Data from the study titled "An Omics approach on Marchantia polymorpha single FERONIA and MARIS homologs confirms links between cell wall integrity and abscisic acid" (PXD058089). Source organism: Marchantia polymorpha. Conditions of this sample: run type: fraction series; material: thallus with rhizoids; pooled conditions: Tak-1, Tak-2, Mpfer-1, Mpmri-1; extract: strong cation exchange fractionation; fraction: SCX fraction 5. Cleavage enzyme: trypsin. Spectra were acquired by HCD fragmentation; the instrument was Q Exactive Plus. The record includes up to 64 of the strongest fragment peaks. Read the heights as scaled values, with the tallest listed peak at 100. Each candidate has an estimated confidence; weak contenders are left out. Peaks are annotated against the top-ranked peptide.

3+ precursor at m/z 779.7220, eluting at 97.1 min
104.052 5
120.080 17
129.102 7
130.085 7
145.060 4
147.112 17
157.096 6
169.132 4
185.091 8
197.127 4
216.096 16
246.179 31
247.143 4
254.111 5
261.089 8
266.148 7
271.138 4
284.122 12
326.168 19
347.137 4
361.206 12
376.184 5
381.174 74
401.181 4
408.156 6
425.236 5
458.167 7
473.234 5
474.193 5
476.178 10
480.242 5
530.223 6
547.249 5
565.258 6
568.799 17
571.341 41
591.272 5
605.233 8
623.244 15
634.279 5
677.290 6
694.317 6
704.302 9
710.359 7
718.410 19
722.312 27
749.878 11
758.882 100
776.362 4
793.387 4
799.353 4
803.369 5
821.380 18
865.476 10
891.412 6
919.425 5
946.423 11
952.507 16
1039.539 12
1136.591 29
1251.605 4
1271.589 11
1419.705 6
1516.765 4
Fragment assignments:
- 147.112: y1
- 246.179: y2
- 361.206: y3
- 571.341: y5
- 718.410: y6
- 865.476: y7
- 952.507: y8
- 1039.539: y9
- 1136.591: y10
- 568.799: y10^2
- 1251.605: y11
- 1419.705: y13
- 710.359: y13^2
- 1516.765: y14
- 758.882: y14^2
- 145.060: b2
- 216.096: b3
- 347.137: b4
- 476.178: b5
- 623.244: b6
- 722.312: b7
- 821.380: b8
- 129.102: y1-H2O
- 130.085: y1-NH3
- 749.878: y14-H2O^2
- 458.167: b5-H2O
- 605.233: b6-H2O
- 704.302: b7-H2O
- 803.369: b8-H2O
- 694.317: a7
- 793.387: a8
- 157.096: internal-PS-CO
- 169.132: internal-VP-CO
- 185.091: internal-PS
- 197.127: internal-VP
- 247.143: internal-FV
- 261.089: internal-ME
- 266.148: internal-PPA
- 284.122: internal-PAD
- 326.168: internal-PID
- 376.184: internal-EFV
- 381.174: internal-PPAD
- 408.156: internal-MEF
- 425.236: internal-PIDV
- 473.234: internal-FPID
- 565.258: internal-PPADPS
- 104.052: M immonium
- 120.080: F immonium
Best hit: SGAMEFVVPPADPSSFFPIDVK
Match confidence: 0.99
Lower-ranked matches: none in contention
Mods: none
Elemental formula: C109H161N23O32S
Backbone bonds with an ion: 18 of 21
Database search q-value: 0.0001
Precursor neutral mass: 2336.144 Da
Residues whose order the peaks leave open: S1-G2, P10-A11, P18-I19